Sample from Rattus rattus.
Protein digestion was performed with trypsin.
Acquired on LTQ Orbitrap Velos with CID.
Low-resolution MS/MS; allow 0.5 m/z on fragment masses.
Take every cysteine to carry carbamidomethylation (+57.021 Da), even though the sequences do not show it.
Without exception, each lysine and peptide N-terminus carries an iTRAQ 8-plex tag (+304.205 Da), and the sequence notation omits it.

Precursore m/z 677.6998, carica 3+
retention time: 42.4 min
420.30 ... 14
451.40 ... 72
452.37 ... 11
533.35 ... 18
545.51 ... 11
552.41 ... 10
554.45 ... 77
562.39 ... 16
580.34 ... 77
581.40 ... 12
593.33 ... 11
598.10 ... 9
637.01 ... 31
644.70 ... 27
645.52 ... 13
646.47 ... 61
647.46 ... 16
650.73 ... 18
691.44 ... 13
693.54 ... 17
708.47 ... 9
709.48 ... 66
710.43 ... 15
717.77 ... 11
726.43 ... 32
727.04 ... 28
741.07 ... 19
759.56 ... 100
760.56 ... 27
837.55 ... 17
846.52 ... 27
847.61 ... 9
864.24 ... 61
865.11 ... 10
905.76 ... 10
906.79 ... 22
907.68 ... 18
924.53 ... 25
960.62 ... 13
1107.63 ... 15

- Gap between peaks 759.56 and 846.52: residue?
  For a gap of 86.96, the match is serine (S), with residue mass 87.03.

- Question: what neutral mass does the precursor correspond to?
  It comes to 2030.078 Da, via (m/z − 1.00728) × 3.

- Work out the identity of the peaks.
  y1 (451.40), y2 (580.34), y3 (709.48), y4 (837.55), y5 (924.53), y7(2+) (593.33), y8(2+) (637.01), y9(2+) (693.54), b1 (420.30), b2 (533.35), b3 (646.47), b4 (759.56), b5 (846.52), b6 (960.62), b7 (1107.63), b7(2+) (554.45), b8(2+) (598.10), b10(2+) (726.43), y2-18 (562.39), y3-18 (691.44), y10-18(2+) (741.07), b7-18(2+) (545.51), y1 isotope (452.37), y2 isotope (581.40), b3 isotope (647.46), y3 isotope (710.43), b4 isotope (760.56), b5 isotope (847.61)

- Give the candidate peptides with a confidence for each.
    DLLLSNM[Oxidation]SQEEK	0.99

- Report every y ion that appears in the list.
  y1, y2, y3, y4, y5, y7, y8 and y9.